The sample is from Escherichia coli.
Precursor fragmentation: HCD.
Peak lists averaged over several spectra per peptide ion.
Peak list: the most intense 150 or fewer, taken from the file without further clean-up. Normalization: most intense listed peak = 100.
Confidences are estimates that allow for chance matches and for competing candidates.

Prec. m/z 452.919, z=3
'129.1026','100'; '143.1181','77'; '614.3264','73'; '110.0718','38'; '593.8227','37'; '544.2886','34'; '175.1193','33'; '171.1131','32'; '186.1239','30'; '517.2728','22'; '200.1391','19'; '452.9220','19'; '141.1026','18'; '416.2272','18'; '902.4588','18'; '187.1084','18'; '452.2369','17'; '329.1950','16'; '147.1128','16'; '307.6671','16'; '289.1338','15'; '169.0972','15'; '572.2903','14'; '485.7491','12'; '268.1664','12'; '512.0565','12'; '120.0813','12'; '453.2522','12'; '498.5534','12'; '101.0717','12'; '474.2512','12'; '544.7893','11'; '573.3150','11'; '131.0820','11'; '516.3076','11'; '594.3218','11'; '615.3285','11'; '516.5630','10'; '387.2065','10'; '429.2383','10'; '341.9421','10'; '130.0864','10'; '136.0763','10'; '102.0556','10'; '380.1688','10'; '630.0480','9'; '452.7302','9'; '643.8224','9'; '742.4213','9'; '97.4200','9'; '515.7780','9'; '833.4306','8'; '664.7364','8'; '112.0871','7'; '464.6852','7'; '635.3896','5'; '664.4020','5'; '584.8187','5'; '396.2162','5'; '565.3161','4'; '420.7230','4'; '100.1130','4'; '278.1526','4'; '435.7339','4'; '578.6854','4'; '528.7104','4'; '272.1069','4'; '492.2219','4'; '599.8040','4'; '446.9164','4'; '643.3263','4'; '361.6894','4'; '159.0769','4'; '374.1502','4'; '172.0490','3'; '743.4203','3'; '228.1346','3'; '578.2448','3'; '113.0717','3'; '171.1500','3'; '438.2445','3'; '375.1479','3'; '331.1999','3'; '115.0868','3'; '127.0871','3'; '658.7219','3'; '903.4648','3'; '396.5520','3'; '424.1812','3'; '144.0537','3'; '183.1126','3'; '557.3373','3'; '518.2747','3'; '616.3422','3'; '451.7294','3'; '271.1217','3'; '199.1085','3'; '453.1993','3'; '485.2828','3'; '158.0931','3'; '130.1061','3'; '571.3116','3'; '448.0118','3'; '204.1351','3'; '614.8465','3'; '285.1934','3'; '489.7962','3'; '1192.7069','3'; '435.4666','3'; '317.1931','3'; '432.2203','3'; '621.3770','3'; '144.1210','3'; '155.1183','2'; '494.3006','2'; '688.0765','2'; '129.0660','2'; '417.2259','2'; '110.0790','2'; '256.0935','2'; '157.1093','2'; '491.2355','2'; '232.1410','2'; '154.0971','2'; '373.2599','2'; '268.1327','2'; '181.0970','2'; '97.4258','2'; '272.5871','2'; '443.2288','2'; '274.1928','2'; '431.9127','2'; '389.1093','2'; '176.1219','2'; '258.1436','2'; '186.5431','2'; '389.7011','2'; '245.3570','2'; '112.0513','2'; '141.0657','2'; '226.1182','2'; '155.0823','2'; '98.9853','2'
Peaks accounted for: y1 +R 175.1193, y2 +G 232.1410, y3 +P 329.1950, y4 +S 416.2272, y5 +T 517.2728, y6 +P 614.3264, y6^2+ 307.6671, y7 +K 742.4213, y8 +C(cam) 902.4588, y9^2+ +K(cam) 544.2886, y10^2+ +V 593.8227, y10^3+ 396.2162, y11^3+ +V 429.2383, b2 +AV 171.1131, y1-H2O 157.1093, y1-NH3 158.0931, y10-H2O^2+ 584.8187, a2 143.1181, precursor-H2O^3+ 446.9164, precursor^3+ 452.9220, internal-K(cam)C(cam)K 474.2512, internal-K(cam)C(cam)KP 571.3116, internal-VK(cam)C(cam)K 573.3150, imm. R-NH3 112.0871, a2 isotope 144.1210, y1 isotope 176.1219, y10^3+ isotope 396.5520, y4 isotope 417.2259, precursor^3+ isotope 453.2522, y5 isotope 518.2747, y9^2+ isotope 544.7893, y10^2+ isotope 594.3218, y6 isotope 615.3285, y6 2nd isotope 616.3422, y7 isotope 743.4203, y8 isotope 903.4648
ID: AVVK(cam)C(cam)KPTSPGR
Probability correct: 65%
Alternatives: (cam)-AVVKC(cam)KPTSPGR (confidence 35%)
Protein match: Large ribosomal subunit protein uL2 (rplB, P60422); Position in protein: 2-13; Organism: Escherichia coli